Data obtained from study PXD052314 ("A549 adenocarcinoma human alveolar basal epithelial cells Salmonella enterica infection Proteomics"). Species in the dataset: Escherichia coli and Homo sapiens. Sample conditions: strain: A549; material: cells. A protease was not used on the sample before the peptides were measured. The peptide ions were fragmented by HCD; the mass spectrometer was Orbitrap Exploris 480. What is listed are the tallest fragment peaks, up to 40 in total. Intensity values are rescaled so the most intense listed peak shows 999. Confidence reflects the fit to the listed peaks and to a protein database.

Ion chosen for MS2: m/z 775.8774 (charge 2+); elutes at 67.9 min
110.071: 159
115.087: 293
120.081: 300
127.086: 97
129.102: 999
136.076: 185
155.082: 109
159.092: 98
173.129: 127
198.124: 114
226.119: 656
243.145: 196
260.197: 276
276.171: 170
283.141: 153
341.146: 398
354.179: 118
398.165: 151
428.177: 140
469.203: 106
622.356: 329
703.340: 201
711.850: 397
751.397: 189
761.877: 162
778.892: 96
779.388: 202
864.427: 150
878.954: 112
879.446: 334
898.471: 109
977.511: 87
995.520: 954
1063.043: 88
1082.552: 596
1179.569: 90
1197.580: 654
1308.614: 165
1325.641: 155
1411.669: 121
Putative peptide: AGPQDSPFEGGTFKL
Est. probability: 99%
Formula: C70H103N17O23
Calculated mass: 1549.7413 Da
Intensity explained: 67%
Backbone bonds with an ion: 9 of 14
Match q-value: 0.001
Protein: Ubiquitin-conjugating enzyme E2 N (UBE2N, P61088)
Position in protein: 40-54
Order not fixed by the main ion series: A1-G2, G10-F13, K14-L15
Fragment matches:
260.197,y2
622.356,y6
751.397,y7
898.471,y8
995.520,y9
1082.552,y10
1197.580,y11
1325.641,y12
711.850,y13²⁺
226.119,b3
354.179,b4
469.203,b5
977.511,y9-H2O
1179.569,y11-H2O
1308.614,y12-NH3
703.340,y13-NH3²⁺
198.124,a3
127.086,GP-CO internal
155.082,GP internal
276.171,FK internal
283.141,GPQ internal
341.146,PQD internal
398.165,GPQD internal
428.177,PQDS internal
120.081,imm(F)